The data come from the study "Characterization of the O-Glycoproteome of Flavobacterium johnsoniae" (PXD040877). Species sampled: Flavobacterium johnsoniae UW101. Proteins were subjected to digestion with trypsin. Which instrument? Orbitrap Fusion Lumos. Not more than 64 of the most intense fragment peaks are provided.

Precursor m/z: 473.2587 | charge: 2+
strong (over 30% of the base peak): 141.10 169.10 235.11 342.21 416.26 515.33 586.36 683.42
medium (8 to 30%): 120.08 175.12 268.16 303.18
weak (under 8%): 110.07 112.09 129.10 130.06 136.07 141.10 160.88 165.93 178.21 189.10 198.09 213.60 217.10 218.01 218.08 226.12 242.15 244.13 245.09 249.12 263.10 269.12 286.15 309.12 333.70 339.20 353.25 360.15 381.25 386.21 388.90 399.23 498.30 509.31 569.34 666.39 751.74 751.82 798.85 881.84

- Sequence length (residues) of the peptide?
  8 amino acid residues.

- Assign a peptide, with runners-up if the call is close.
  DFPAVIQR [99%]

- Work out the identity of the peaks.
  m/z 683.42: y_6
m/z 586.36: y_5
m/z 515.33: y_4
m/z 235.11: a_2
m/z 342.21: y_6^2
m/z 169.10: internal PA
m/z 416.26: y_3
m/z 141.10: internal PA-CO
m/z 120.08: imm(F)
m/z 175.12: y_1
m/z 268.16: internal PAV
m/z 303.18: y_2
m/z 286.15: y_2-NH3
m/z 263.10: b_2
m/z 399.23: y_3-NH3
m/z 666.39: y_6-NH3
m/z 242.15: internal IQ
m/z 381.25: internal PAVI
m/z 333.70: y_6-NH3^2
m/z 498.30: y_4-NH3
m/z 509.31: internal PAVIQ
m/z 245.09: b_2-H2O
m/z 112.09: imm(R-NH3)
m/z 569.34: y_5-NH3
m/z 360.15: b_3

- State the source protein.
  Dihydrolipoyl dehydrogenase (Fjoh_4676, A5FAU2), residues 77 to 84.